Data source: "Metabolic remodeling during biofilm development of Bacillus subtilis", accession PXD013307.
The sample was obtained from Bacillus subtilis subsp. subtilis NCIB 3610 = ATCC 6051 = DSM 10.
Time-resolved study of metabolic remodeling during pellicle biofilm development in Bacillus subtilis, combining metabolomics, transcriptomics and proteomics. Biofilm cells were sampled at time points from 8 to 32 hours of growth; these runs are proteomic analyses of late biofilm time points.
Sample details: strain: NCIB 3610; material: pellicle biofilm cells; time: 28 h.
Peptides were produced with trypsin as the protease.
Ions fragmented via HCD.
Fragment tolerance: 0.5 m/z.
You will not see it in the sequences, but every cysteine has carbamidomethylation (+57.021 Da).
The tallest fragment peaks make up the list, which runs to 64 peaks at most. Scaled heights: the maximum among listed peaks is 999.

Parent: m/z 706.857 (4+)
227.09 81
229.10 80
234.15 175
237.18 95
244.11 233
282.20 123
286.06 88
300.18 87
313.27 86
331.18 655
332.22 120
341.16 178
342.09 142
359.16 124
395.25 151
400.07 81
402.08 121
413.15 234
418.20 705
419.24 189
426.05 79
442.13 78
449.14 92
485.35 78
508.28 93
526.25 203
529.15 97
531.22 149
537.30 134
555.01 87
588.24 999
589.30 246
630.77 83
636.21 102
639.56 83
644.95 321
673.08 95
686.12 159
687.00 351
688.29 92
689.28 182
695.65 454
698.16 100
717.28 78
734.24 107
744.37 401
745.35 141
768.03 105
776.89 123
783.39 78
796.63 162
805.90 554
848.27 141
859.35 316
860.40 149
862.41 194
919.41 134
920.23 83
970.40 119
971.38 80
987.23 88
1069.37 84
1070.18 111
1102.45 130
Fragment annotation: y6 = 588.24; y4 = 418.20; y3 = 331.18; b14++ = 695.65; y8 = 744.37; b13++ = 644.95; y9 = 859.35; y6 13C = 589.30; b17++ = 862.41; y4 13C = 419.24; y2 = 234.15; y5 = 531.22; y9 13C = 860.40; y8 13C = 745.35; b18++ = 919.41; y11 = 1102.45; b15++ = 776.89; b4 = 402.08; y10-NH3 = 970.40; b7 = 734.24; b21++ = 1069.37; y10-NH3 13C = 971.38; y10-H2O++ = 485.35; b5-NH3 = 442.13; b7-NH3 = 717.28
What it could be:
1. KASDGKFPGGETLTYGLDQDGVGISPSK (0.99)
Backbone bonds with an ion: 15 of 27
Organism: Bacillus subtilis
Precursor neutral mass: 2823.399 Da
Order taken from the database: K1-D4, G5-F7, P8-L13, G16-L17, S27-K28